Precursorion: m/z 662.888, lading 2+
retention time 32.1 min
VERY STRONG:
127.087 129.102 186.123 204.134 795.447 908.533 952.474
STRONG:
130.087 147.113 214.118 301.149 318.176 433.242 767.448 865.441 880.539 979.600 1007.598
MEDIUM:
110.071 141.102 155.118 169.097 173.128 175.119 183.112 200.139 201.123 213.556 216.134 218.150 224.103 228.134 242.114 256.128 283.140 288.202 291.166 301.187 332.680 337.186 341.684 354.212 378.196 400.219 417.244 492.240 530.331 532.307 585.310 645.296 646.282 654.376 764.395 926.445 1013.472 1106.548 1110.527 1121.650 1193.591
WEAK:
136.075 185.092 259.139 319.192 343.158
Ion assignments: y_1-H2O at 129.102; y_1-NH3 at 130.087; y_1 at 147.113; y_2-H2O at 186.123; y_2 at 204.134; y_3-NH3 at 301.149; y_3 at 318.176; b_6-H2O++ at 332.680; b_6++ at 341.684; y_4-NH3 at 400.219; y_4 at 417.244; y_5 at 530.331; b_5 at 585.310; parent-NH3++ at 654.376; a_7 at 767.448; b_7 at 795.447; a_8 at 880.539; b_8 at 908.533; a_9 at 979.600; b_9 at 1007.598; b_10 at 1121.650
Possible identities: {"NRVNTPILVNGK": "98%"}
PTMs: none; Molecular formula: C57H101N19O17; Theoretical neutral mass: 1323.7623 Da; Matched intensity: 53%; Protein: Glucose-6-phosphate isomerase (DPMN_173383, A0A9D4E2K9); Species: Dreissena polymorpha; Residues the ladder does not order: N1-T5

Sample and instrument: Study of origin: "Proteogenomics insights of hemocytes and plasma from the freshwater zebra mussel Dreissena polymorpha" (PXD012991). The specimen is from Dreissena polymorpha. Proteolysis: trypsin. Data were collected on Q Exactive.